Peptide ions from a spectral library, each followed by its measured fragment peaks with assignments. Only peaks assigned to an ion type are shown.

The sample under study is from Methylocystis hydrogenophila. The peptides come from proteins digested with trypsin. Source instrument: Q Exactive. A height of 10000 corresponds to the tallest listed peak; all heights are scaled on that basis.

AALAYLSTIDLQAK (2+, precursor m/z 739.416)
```text
115.09 981 (a2)
129.10 2268 (y1-H2O)
130.09 921 (y1-NH3)
136.08 5381 (immonium Y)
143.08 2083 (b2)
147.11 1862 (y1)
201.12 1741 (y2-NH3)
218.15 1232 (y2)
256.17 10000 (b3)
299.21 1248 (a4)
327.20 4424 (b4)
328.20 1251 (y3-H2O)
329.18 828 (y3-NH3)
346.21 2118 (y3)
348.19 1733 (int(LAY))
417.20 755 (int(STID))
419.23 1782 (int(ALAY))
459.29 2996 (y4)
490.27 2932 (b5)
574.32 2598 (y5)
687.41 1454 (y6)
788.45 2935 (y7)
875.48 9326 (y8)
988.57 6787 (y9)
1151.63 5596 (y10)
1222.67 3022 (y11)
```
Chance of being right: 0.99

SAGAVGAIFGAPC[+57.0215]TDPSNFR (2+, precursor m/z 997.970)
```text
159.08 417 (b2)
175.12 598 (y1)
198.09 159 (b3-H2O)
216.10 1273 (b3)
228.13 670 (int(GAV))
242.15 306 (int(GAI))
259.14 630 (a4)
269.12 954 (b4-H2O)
285.16 707 (int(GAVG))
287.13 2351 (b4)
299.17 296 (int(AGAV))
322.19 188 (y2)
358.21 770 (a5)
368.19 848 (b5-H2O)
386.20 896 (b5)
425.21 1210 (b6-H2O)
436.23 183 (y3)
443.22 413 (b6)
474.16 329 (int(PC[+57.0215]TD))
486.27 771 (a7)
496.25 2078 (b7-H2O)
514.26 2012 (b7)
599.36 529 (a8)
603.29 180 (y5-NH3)
609.34 816 (b8-H2O)
620.32 10000 (y5)
627.35 922 (b8)
756.40 376 (b9-H2O)
774.41 341 (b9)
831.44 170 (b10)
902.47 510 (b11)
1076.45 480 (y9-NH3)
1093.47 8638 (y9)
1164.51 1683 (y10)
1221.53 5605 (y11)
1368.60 6460 (y12)
1481.69 2113 (y13)
1552.72 911 (y14)
1609.75 2747 (y15)
```
Chance of being right: 0.99

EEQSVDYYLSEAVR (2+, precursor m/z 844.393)
```text
136.08 597 (immonium Y)
143.12 121 (int(AV-CO))
159.11 182 (int(SV-CO))
169.10 210 (int(SV-H2O))
171.11 114 (int(AV))
175.12 1221 (y1)
187.11 133 (int(SV))
188.10 114 (int(QS-CO))
198.09 815 (int(QS-H2O))
201.09 240 (int(EA))
201.12 206 (int(LS))
216.10 478 (int(QS))
231.10 845 (a2)
240.10 316 (int(EQ-H2O))
241.08 1689 (b2-H2O)
258.11 784 (int(EQ))
259.09 906 (b2)
274.19 377 (y2)
297.16 392 (int(QSV-H2O))
300.16 240 (int(EAV))
315.17 101 (int(QSV))
327.13 272 (int(YY))
345.23 1075 (y3)
369.14 2252 (b3-H2O)
387.15 773 (b3)
430.19 224 (int(QSVD))
444.21 108 (int(EQSV))
456.17 1575 (b4-H2O)
474.19 473 (b4)
474.27 659 (y4)
527.25 336 (int(YYLS))
555.24 862 (b5-H2O)
561.30 2734 (y5)
670.26 441 (b6-H2O)
674.38 2996 (y6)
706.35 1044 (y12-H2O++)
837.45 3796 (y7)
1000.51 3445 (y8)
1115.54 10000 (y9)
1214.61 2505 (y10)
1301.64 3999 (y11)
1412.68 461 (y12-NH3)
1429.70 494 (y12)
```
Chance of being right: 0.99

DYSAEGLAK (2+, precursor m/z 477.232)
```text
84.05 177 (immonium E-H2O)
84.08 446 (immonium K-NH3)
86.10 1600 (immonium L/I)
88.04 548 (a1)
102.06 176 (immonium E)
129.10 892 (y1-H2O)
130.09 233 (y1-NH3)
131.08 220 (int(SA-CO))
136.08 2324 (immonium Y)
147.11 709 (y1)
159.08 299 (int(SA))
200.14 145 (y2-H2O)
201.12 135 (y2-NH3)
218.15 1017 (y2)
242.15 136 (int(GLA))
251.10 10000 (a2)
258.11 140 (int(AEG))
261.09 165 (b2-H2O)
279.10 1042 (b2)
300.16 127 (int(EGL))
329.18 156 (y7-H2O++)
331.23 186 (y3)
345.14 388 (int(SAEG))
348.12 263 (b3-H2O)
371.19 185 (int(AEGL))
388.26 927 (y4)
499.29 178 (y5-H2O)
517.30 801 (y5)
588.34 1254 (y6)
657.36 140 (y7-H2O)
675.37 4585 (y7)
```
Chance of being right: 0.99